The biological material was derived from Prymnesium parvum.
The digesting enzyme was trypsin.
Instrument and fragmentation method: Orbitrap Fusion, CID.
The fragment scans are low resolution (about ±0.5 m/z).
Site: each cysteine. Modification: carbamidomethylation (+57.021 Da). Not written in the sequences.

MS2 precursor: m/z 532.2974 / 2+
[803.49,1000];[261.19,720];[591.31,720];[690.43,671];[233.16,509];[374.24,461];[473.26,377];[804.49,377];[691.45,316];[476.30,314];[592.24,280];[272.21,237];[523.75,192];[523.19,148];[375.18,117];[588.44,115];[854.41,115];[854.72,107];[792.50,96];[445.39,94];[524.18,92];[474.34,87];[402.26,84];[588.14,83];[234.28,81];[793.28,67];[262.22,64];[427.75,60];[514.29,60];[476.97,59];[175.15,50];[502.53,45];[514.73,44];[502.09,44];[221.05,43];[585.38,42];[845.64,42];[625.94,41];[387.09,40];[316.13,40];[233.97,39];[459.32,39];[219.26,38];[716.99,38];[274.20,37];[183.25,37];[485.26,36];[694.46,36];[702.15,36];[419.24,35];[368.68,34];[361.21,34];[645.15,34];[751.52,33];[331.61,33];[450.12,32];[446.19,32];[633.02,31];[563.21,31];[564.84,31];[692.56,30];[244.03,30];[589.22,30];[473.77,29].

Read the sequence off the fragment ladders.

Precursor m/z = 532.2974, charge = 2+, neutral mass = 1062.580 Da.

y series from the C-terminal end, starting value H2O + H+ (19.018):
y1 175.15: +156.13 = R
y2 272.21: +97.06 = P
y3 419.24: +147.03 = F
y4 476.30: +57.06 = G
y5 591.31: +115.01 = D
y6 690.43: +99.12 = V
y7 803.49: +113.06 = L/I
Delta (MH+ - last y): 260.10 = a gap consistent with E + M, or F + L/I, or L/I + M(+15.99), or P + Y

b series, reading in from the N-terminus, initial value a proton (1.007):
b2 261.19: +260.18 = a gap consistent with E + M, or F + L/I, or L/I + M(+15.99), or P + Y
b3 374.24: +113.05 = L/I
b4 473.26: +99.02 = V
b5 588.44: +115.18 = D
b7 792.50: +204.06 = a gap consistent with F + G, or G + M(+15.99)
Remainder from the last b ion to MH+ minus water: 253.08 = a gap consistent with P + R

That gives (260.18 Da)LVDGFPR; these steps do not settle the rest. Read L as L or I.

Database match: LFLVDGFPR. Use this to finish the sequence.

260.18 Da is LF, whose residues add up to 260.152.
Total: 1062.586 Da calculated, 1062.580 Da from the precursor.

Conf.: 0.99
Marked peaks: 175.15 is y1; 233.16 is a2; 261.19 is b2; 272.21 is y2; 374.24 is b3; 375.18 is b3 M+1; 402.26 is y3-NH3 or y7++; 419.24 is y3; 445.39 is a4; 459.32 is y4-NH3; 473.26 is b4; 476.30 is y4; 523.19 is precursor-H2O++; 588.44 is b5; 591.31 is y5; 592.24 is y5 M+1; 690.43 is y6; 691.45 is y6 M+1; 792.50 is b7; 803.49 is y7; 804.49 is y7 M+1